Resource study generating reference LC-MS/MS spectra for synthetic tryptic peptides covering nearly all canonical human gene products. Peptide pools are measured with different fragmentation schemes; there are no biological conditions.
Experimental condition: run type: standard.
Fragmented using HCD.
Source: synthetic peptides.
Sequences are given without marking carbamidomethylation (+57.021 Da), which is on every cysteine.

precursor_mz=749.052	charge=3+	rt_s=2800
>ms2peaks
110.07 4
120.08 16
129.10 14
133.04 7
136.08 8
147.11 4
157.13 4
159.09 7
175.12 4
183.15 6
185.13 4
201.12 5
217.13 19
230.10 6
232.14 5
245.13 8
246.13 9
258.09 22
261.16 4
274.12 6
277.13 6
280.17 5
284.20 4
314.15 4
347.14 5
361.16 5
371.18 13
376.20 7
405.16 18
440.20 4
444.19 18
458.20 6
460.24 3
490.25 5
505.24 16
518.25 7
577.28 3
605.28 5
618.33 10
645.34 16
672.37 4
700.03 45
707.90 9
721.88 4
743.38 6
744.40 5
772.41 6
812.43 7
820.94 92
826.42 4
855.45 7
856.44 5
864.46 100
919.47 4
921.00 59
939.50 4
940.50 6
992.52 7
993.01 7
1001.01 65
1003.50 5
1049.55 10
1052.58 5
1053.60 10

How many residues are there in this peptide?
It contains 20 residues.

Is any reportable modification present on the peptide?
The answer is no.

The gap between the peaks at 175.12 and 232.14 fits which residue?
The separation is 57.02, consistent with glycine (G) at residue mass 57.02.

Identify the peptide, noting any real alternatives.
FPCLSPEALLVSQASQREGR
Est. probability: 0.99

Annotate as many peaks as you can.
y1	175.12
y2	232.14
y5	645.34
y12 2+	672.37
y13 2+	707.90
y14 2+	772.41
y15 2+	820.94
y16 2+	864.46
y17 2+	921.00
y18 2+	1001.01
y19 2+	1049.55
y19 3+	700.03
b2	245.13
b3	405.16
b4	518.25
b5	605.28
y15-NH3 2+	812.43
y16-H2O 2+	855.45
a2	217.13
a4	490.25
a5	577.28
precursor-NH3 3+	743.38
internal AL-CO	157.13
internal AL	185.13
internal LS	201.12
internal PC-CO	230.10
internal CL-CO	246.13
internal PC	258.09
internal CL	274.12
internal CLS	361.16
internal PCL	371.18
imm. F	120.08
imm. C(cam)	133.04